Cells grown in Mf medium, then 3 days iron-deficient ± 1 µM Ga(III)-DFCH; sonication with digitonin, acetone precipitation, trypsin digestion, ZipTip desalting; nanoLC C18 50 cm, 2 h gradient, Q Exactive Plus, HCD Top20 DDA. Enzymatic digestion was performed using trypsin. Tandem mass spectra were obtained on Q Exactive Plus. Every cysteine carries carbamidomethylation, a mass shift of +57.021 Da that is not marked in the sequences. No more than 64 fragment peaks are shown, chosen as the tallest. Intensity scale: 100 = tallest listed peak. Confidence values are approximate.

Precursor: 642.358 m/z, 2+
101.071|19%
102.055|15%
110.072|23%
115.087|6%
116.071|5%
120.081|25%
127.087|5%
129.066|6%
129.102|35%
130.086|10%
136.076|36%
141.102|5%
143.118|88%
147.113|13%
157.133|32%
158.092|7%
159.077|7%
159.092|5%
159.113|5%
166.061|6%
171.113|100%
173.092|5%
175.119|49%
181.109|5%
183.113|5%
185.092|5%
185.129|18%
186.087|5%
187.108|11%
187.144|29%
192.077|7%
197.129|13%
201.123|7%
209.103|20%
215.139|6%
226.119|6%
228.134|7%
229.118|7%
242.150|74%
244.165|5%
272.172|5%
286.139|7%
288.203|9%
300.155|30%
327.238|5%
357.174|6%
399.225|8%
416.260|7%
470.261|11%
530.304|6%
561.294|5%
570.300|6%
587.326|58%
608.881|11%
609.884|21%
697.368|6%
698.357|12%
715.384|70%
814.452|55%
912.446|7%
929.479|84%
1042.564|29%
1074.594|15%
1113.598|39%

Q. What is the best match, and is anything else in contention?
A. AVALDVQGNQIR (near certain, 99%)

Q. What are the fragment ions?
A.
101.071,imm. Q
143.118,a2
157.133,AL-CO internal
158.092,y1-NH3
171.113,b2
175.119,y1
185.129,AL internal
186.087,QG internal
201.123,LD-CO internal
228.134,VQ internal
229.118,LD internal
242.150,b3
288.203,y2
300.155,ALD internal
399.225,VALD internal
416.260,y3
470.261,b5
530.304,y4
570.300,y5-NH3
587.326,y5
698.357,y6-NH3
715.384,y6
814.452,y7
912.446,y8-NH3
929.479,y8
1042.564,y9
1113.598,y10

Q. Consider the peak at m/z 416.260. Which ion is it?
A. m/z 416.260: y3, the last 3 residues (QIR), charge 1+.

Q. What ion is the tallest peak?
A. At m/z 171.113: b2, corresponding to the first 2 residues (AV), charge 1+.

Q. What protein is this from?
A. Transcription elongation factor SPT5 (PHATRDRAFT_47388, B7G376), residues 660 to 671.